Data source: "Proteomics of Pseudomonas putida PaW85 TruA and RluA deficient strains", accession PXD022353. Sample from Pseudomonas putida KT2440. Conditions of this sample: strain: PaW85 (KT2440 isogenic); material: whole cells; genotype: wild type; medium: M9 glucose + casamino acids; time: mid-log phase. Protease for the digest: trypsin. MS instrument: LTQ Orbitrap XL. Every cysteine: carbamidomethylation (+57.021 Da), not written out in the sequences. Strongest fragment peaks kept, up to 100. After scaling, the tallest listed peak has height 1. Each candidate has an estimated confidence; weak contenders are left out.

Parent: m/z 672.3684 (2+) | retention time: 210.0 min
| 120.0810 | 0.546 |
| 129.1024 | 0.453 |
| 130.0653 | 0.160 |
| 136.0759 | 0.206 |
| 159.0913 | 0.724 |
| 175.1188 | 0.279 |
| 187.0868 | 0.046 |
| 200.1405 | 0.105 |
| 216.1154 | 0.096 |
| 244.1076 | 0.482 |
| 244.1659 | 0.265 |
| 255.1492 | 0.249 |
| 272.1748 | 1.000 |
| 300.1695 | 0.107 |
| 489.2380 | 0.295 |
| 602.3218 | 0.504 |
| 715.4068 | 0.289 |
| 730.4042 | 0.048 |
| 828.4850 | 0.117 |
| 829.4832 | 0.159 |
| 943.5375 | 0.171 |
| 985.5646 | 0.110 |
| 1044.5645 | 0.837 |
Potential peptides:
1. WLTDLILGQER 0.50
2. WLTDLLLGQER 0.50
Fragment matches, assuming the first: 272.1748 [a2] | 1044.5645 [y9] | 159.0913 [immonium W] | 602.3218 [y5] | 489.2380 [y4] | 715.4068 [y6] | 175.1188 [y1] | 828.4850 [y7] | 300.1695 [b2]